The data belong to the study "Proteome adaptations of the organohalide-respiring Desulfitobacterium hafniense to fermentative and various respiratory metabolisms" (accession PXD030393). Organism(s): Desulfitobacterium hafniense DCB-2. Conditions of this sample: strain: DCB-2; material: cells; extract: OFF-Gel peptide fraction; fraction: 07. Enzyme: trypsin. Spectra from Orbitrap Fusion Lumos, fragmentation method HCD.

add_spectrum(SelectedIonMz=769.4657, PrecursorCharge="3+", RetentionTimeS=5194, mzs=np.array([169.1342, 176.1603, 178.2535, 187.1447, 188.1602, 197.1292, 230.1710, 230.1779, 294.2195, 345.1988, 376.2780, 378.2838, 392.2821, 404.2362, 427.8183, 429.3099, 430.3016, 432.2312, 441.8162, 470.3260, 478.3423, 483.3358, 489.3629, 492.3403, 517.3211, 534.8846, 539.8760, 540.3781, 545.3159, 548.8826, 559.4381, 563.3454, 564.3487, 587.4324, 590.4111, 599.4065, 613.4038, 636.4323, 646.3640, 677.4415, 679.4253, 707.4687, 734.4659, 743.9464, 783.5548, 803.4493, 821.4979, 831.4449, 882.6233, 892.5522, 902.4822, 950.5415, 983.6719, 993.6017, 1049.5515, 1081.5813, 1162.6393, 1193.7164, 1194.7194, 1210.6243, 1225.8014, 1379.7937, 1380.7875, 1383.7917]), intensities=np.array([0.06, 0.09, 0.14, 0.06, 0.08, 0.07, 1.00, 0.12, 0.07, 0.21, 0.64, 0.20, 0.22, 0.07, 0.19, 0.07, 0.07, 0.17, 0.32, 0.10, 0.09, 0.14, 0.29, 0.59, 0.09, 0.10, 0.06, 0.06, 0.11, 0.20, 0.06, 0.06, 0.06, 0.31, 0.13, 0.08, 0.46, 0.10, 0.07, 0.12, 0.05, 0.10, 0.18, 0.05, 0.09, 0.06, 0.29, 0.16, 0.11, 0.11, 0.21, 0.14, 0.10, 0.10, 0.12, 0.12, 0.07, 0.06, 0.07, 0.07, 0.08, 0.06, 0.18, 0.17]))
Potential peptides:
1. [+229.1629]-K[+229.1629]PVVTIEMESGSTIK[+229.1629] (almost certain)
Modifications: a TMT 6/10/11-plex tag on the N-terminus, a TMT 6/10/11-plex tag on K1 and a TMT 6/10/11-plex tag on K15 | Precursor mass error: +9.4 ppm | Cleavages seen: 13 of 14 | Source protein: Peptidyl-prolyl cis-trans isomerase (Dhaf_2997, B8FYU7) | Position in protein: 10-24 | Neutral mass: 2305.375 Da | Order not shown by the fragments: P2-V3
Fragment annotation:
int PV-CO 169.13
int PV 197.13
intact tag 230.17
b1++ 294.22
y1+ 376.28
b3++ 392.28
b4++ 441.82
b5-H2O++ 483.34
y2+ 489.36
b5++ 492.34
b6-H2O++ 539.88
b6-H2O++ iso1 540.38
b6++ 548.88
a1+ 559.44
b1+ 587.43
y3+ 590.41
b7++ 613.40
y4+ 677.44
y5+ 734.47
b3+ 783.55
y6+ 821.50
b4+ 882.62
y7+ 950.54
b5+ 983.67
y8+ 1081.58
y9+ 1210.62
b7+ 1225.80